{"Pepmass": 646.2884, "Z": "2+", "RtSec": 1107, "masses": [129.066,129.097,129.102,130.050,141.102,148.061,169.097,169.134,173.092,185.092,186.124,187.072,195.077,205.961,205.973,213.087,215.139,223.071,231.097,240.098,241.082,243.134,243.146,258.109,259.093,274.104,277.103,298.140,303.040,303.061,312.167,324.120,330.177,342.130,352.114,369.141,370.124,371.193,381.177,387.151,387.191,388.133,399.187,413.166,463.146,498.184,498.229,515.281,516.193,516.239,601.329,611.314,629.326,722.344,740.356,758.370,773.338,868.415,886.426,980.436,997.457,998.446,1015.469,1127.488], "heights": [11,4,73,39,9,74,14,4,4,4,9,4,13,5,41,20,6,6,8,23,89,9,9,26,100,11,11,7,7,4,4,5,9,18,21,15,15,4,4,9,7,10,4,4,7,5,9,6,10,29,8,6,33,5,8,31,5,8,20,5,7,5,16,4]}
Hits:
  GGKSGELEQEEE, probability 0.99
Calculated monoisotopic mass: 1290.5576 Da; Precursor mass error: +3.6 ppm; Share of listed intensity explained: 57%; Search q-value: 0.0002; Protein: Chromogranin-A (CHGA, P10645); Protein's organism: Homo sapiens; Observed mass: 1290.562 Da; Cleavage: one end was not made by the enzyme
Fragment matches: 130.050 y(1)-H2O; 148.061 y(1); 186.124 int(GK); 187.072 int(GE); 215.139 int(EL-CO); 240.098 int(EQ-H2O); 243.134 int(EL); 243.146 b(3); 258.109 int(EQ); 259.093 y(2)-H2O; 274.104 int(SGE); 277.103 y(2); 312.167 b(4)-H2O; 330.177 b(4); 369.141 int(EQE-H2O); 371.193 int(LEQ); 387.151 int(EQE); 388.133 y(3)-H2O; 498.229 b(6)-H2O; 516.193 y(4)-H2O; 516.239 b(6); 601.329 a(7); 611.314 b(7)-H2O; 629.326 b(7); 740.356 b(8)-H2O; 758.370 b(8); 868.415 b(9)-H2O; 886.426 b(9); 997.457 b(10)-H2O; 998.446 b(10)-NH3; 1015.469 b(10); 1127.488 b(11)-NH3

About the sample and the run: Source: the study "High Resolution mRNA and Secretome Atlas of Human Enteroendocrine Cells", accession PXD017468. In terms of species, the sample is from Homo sapiens. Enzyme used for proteolysis: trypsin. The fragmentation method was HCD, and the measurements were made on Q Exactive HF.